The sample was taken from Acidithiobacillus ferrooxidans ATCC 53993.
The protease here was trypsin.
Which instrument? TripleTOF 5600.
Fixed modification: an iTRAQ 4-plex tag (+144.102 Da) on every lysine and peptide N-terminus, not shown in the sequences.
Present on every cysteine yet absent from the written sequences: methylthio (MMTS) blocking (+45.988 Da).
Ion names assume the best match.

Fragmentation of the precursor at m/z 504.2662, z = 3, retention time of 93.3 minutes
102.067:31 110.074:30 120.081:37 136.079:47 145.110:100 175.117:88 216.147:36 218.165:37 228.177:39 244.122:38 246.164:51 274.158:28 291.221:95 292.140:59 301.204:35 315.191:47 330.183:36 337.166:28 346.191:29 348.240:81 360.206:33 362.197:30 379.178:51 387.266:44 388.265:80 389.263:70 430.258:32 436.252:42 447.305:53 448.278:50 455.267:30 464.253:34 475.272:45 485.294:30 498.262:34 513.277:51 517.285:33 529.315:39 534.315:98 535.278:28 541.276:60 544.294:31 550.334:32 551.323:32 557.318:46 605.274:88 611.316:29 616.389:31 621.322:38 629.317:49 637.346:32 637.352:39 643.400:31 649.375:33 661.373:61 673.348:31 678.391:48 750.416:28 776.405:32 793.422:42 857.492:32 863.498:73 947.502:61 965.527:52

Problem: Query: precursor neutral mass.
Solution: 1509.777 Da, where the mass equals 3 times (m/z − 1.00728).

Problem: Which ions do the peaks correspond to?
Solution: 175.117 -> y1 +R | 387.266 -> y3 +LV | 550.334 -> y4 +Y | 678.391 -> y5 +Q | 793.422 -> y6 +D | 292.140 -> b1 +M[Oxidation] | 379.178 -> b2 +S | 605.274 -> b4 +PE | 661.373 -> y5-NH3 | 776.405 -> y6-NH3 | 541.276 -> b4-CH4SO | 498.262 -> parent-H2O^3 | 145.110 -> whole tag

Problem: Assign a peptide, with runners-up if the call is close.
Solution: {"M[Oxidation]SPEIDQYLVR": 0.90}

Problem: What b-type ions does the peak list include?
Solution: b1, b2 and b4.

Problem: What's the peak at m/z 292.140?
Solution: The peak at m/z 292.140 is b1: the first residue (M), charge 1+.

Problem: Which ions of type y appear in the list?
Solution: y1, y3, y4, y5 and y6.